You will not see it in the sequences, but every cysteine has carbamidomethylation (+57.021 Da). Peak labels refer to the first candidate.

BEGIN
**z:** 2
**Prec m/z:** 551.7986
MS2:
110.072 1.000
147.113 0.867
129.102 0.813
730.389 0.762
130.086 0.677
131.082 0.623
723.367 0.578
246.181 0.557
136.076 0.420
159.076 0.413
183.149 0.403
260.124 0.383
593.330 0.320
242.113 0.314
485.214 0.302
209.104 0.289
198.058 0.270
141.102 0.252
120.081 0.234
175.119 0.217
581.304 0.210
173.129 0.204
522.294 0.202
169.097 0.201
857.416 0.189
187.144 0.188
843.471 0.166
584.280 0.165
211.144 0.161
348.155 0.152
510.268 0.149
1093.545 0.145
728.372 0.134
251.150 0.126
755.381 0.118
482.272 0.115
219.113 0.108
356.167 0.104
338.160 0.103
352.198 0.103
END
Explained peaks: y_1 147.113, y_2 246.181, y_4 522.294, y_5 593.330, y_6 730.389, y_7 843.471, b_2 159.076, b_3 260.124, b_5 510.268, b_6 581.304, b_7 728.372, b_8 857.416, y_1-H2O 129.102, y_1-NH3 130.086, b_3-H2O 242.113, a_2 131.082, a_5 482.272, internal HA 209.104, internal AF 219.113, internal LH 251.150, internal AFE 348.155, internal TLH 352.198, internal HAFE 485.214, imm. H 110.072, imm. F 120.081
Likeliest peptide: SATLHAFEVK, almost certain, 99%
PTMs: none
Formula: C50H79N13O15
Theoretical neutral mass: 1101.5819 Da
Matched intensity: 72%
Backbone bonds with an ion: 8 of 9
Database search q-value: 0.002
Cleavage: one end was not made by the enzyme
Order taken from the database: S1-A2

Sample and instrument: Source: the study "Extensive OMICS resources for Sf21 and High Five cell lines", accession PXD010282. Species in the dataset: Spodoptera frugiperda and Trichoplusia ni. Recorded for this sample: strain: Sf21; material: cells; extract: tryptic peptides, high pH reversed-phase prefractionated; method: MaxQuant Andromeda peak list, HCD FTMS. Protein cleavage by trypsin. Processing: isotope clusters collapsed and converted to charge 1; other peaks left as measured.